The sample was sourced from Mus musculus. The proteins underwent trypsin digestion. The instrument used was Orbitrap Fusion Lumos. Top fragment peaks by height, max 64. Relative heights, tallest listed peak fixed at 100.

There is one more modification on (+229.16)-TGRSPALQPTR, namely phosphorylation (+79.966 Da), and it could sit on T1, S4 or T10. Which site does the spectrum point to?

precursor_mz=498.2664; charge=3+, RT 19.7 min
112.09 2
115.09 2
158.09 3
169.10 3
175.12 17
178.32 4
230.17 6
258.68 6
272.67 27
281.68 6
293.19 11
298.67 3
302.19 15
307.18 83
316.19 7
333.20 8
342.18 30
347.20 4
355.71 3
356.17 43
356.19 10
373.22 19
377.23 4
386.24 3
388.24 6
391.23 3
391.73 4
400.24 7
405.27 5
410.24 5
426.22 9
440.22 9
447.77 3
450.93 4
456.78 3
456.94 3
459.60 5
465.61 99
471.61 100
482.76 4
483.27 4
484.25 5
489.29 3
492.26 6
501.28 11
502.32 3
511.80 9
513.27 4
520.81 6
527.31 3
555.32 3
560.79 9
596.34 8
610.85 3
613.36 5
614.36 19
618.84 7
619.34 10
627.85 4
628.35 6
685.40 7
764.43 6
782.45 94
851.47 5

Localized to S4: (+229.16)-TGRS(+79.97)PALQPTR. The site that agrees with b3++ at 272.67 and b2 at 388.24 is S4 and not T1. The ion evidence from b4++ at 356.17, y3 at 373.22 and y5 at 614.36 matches a modified S4 and not a modification on T10.

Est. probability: 0.99
Interpreted peaks: 175.12 y1, 373.22 y3, 501.28 y4, 614.36 y5, 685.40 y6, 782.45 y7, 391.73 y7++, 388.24 b2, 272.67 b3++, 356.17 b4++, 440.22 b6++, 560.79 b8++, 158.09 y1-NH3, 356.19 y3-NH3, 483.27 y4-H2O, 484.25 y4-NH3, 851.47 y8-H3PO4, 527.31 b3-NH3, 613.36 b4-H3PO4, 307.18 b4-H3PO4++, 355.71 b5-H3PO4++, 391.23 b6-H3PO4++, 447.77 b7-H3PO4++, 511.80 b8-H3PO4++, 610.85 b10-H3PO4++, 465.61 precursor-H3PO4+++, 492.26 precursor-H2O+++, 169.10 internal PA, 410.24 internal PALQ, 112.09 R-NH3 immonium, 230.17 cleaved tag